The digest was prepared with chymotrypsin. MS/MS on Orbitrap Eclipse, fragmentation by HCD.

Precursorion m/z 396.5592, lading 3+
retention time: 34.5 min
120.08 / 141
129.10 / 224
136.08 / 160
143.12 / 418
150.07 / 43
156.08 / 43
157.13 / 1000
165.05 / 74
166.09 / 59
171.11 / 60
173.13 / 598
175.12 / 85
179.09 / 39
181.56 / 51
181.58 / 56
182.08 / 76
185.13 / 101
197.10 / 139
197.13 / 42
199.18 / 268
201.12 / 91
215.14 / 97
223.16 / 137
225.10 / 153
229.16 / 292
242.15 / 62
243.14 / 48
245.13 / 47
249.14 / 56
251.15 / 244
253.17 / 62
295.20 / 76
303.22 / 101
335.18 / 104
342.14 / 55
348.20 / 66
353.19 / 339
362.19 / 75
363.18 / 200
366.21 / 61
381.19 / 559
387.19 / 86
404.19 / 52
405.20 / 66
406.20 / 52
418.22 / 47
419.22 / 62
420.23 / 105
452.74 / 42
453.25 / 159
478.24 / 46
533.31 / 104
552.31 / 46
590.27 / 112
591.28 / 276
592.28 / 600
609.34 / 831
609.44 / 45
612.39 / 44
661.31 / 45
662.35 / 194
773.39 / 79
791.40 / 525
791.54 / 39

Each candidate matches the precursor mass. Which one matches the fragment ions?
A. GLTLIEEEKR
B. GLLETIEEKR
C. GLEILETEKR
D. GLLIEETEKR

The peptide is GLLIEETEKR (D).

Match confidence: very strong
Peaks accounted for:
m/z 791.40: y6
m/z 143.12: a2
m/z 662.35: y5
m/z 533.31: y4
m/z 303.22: y2
m/z 387.19: y6-H2O^2
m/z 175.12: y1
m/z 773.39: y6-H2O
m/z 171.11: b2
m/z 452.74: y7^2